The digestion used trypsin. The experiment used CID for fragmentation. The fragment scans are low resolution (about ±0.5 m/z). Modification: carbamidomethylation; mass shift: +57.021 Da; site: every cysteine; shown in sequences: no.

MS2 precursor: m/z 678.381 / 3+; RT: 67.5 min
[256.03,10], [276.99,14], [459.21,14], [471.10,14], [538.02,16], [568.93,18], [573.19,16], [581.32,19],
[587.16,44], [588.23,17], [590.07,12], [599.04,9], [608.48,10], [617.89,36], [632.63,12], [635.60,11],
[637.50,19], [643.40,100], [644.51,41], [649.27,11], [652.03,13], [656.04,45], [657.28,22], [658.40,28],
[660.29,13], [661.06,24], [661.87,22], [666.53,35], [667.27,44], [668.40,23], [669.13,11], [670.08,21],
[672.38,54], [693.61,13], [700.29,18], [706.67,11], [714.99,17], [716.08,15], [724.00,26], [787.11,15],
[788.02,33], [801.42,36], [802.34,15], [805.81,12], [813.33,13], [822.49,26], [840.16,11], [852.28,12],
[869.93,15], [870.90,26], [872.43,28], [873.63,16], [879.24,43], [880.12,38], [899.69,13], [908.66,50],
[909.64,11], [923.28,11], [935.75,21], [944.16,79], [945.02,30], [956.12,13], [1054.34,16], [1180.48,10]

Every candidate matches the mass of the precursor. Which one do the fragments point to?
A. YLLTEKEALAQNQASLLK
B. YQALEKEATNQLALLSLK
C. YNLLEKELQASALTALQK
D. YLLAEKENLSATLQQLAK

D: YLLAEKENLSATLQQLAK. Series b and y, matched ions: 7 for A, 6 for B, 5 for C and 20 for D.

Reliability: 99%
Annotation: [(459.21, "y4"), (587.16, "y5"), (700.29, "y6"), (801.42, "y7"), (872.43, "y8"), (787.11, "y14^2"), (822.49, "y15^2"), (879.24, "y16^2"), (935.75, "y17^2"), (276.99, "b2"), (590.07, "b5"), (538.02, "b9^2"), (581.32, "b10^2"), (667.27, "b12^2"), (724.00, "b13^2"), (788.02, "b14^2"), (852.28, "b15^2"), (908.66, "b16^2"), (944.16, "b17^2"), (714.99, "b13-H2O^2"), (658.40, "y12^2 or b12-H2O^2"), (672.38, "precursor-H2O^3"), (588.23, "y5 isotope"), (802.34, "y7 isotope"), (873.63, "y8 isotope")]